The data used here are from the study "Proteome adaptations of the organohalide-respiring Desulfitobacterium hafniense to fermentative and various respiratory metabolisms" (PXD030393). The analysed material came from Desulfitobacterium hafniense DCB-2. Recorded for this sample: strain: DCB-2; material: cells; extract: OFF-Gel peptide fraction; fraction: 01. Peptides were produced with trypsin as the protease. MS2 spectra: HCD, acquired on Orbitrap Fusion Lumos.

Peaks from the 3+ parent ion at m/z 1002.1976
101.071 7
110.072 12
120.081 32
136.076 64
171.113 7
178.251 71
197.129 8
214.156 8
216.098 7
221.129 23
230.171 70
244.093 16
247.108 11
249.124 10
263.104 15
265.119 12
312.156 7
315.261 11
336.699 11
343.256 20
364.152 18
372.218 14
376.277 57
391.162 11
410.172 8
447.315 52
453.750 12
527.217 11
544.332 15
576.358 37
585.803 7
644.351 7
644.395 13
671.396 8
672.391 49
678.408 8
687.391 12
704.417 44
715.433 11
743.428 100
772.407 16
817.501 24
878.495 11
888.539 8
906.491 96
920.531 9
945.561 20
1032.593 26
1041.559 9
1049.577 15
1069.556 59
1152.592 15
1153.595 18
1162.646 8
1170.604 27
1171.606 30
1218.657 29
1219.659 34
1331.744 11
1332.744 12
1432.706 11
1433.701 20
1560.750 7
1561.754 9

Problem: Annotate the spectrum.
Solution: y1 +K(tmt) at 376.277 | y2 +A at 447.315 | y3 +E at 576.358 | y4 +Q at 704.417 | y5 +L at 817.501 | y6 +A at 888.539 | y7 +G at 945.561 | y8 +S at 1032.593 | y10 +GE at 1218.657 | y11 +I at 1331.744 | b1 +(tmt)-I at 343.256 | b3 +SN at 544.332 | b4 +Q at 672.391 | b5 +A at 743.428 | b6 +Y at 906.491 | b7 +Y at 1069.556 | b8 +T at 1170.604 | b10 +FD at 1432.706 | b11 +Q at 1560.750 | y4-NH3 at 687.391 | b8-H2O at 1152.592 | a1 at 315.261 | a4 at 644.395 | a5 at 715.433 | a6 at 878.495 | a7 at 1041.559 | int. IG at 171.113 | int. SGA at 216.098 | int. TF-CO at 221.129 | int. DQ at 244.093 | int. YT-H2O at 247.108 | int. TF at 249.124 | int. FD at 263.104 | int. YT at 265.119 | int. TFD at 364.152 | int. FDQ at 391.162 | int. YTFD at 527.217 | immonium Q at 101.071 | immonium F at 120.081 | immonium Y at 136.076 | intact tag at 230.171 | b8-H2O iso1 at 1153.595 | b8 iso1 at 1171.606 | y10 iso1 at 1219.659 | y11 iso1 at 1332.744 | b11 iso1 at 1561.754

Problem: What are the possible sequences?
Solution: (tmt)-ISNQAYYTFDQIIGESGALQEAK(tmt), probability 99%

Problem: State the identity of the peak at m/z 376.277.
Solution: The ion y1 accounts for m/z 376.277: the last residue (K), charge 1+.

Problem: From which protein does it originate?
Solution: Sigma54 specific transcriptional regulator, Fis family (Dhaf_0306, B8G0V4), residues 336 to 358.